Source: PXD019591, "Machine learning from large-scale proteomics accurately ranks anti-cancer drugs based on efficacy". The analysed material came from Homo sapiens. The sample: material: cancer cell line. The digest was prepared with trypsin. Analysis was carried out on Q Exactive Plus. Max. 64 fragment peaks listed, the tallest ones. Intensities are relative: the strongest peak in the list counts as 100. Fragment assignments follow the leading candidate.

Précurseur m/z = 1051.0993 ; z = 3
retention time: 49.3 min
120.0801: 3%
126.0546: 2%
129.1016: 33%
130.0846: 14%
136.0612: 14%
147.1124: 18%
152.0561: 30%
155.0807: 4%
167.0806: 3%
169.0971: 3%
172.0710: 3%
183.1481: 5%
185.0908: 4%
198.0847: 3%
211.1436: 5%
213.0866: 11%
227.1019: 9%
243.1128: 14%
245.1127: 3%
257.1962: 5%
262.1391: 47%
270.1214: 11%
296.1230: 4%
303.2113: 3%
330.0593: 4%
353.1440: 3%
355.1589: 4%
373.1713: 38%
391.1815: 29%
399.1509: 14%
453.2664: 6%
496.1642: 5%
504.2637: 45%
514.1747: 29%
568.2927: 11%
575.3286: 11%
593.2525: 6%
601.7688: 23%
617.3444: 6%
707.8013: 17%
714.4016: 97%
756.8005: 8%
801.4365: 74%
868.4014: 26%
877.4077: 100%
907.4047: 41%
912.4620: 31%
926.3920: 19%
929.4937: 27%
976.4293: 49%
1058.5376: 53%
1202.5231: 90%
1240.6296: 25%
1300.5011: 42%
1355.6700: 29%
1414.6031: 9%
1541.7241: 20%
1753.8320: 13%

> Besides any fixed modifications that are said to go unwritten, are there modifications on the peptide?
The answer is yes: carbamidomethylation on C7, phosphorylation on S9 and phosphorylation on S17.

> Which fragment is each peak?
120.0801  imm F
129.1016  b2 2+
130.0846  y1-NH3
147.1124  y1
167.0806  internal SP-H2O
172.0710  internal NG
183.1481  internal PL-CO
185.0908  internal SP
211.1436  internal PL
213.0866  internal PD
227.1019  internal PE
245.1127  y2-NH3
257.1962  b2
262.1391  y2
373.1713  y3-H2O
391.1815  y3
399.1509  internal EPDG
453.2664  internal PLLE
504.2637  y4
514.1747  internal PDGED
568.2927  internal PLLED
575.3286  b5
601.7688  b11-H3PO4 2+
617.3444  y5
707.8013  b13-H3PO4 2+
714.4016  y6
756.8005  b13 2+
801.4365  y7
877.4077  y16-H3PO4 2+
907.4047  b8
912.4620  y8-NH3
926.3920  y16 2+
929.4937  y8
976.4293  b9-H3PO4
1058.5376  y9
1202.5231  b11-H3PO4
1240.6296  y11-H3PO4
1300.5011  b11
1355.6700  y12-H3PO4
1414.6031  b13-H3PO4
1541.7241  y14-H3PO4
1753.8320  y16-H3PO4

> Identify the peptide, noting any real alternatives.
KKGFNGC(cam)DS(ph)PEPDGEDS(ph)LEQSPLLEDK
Chance of being right: 99%

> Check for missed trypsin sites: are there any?
Number missed: 2, directly after K1 and K2.

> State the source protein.
Myocyte-specific enhancer factor 2D (MEF2D, Q14814), residues 90 to 116.

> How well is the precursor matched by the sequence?
m/z (calc) = 1051.0999; error = -0.5 ppm.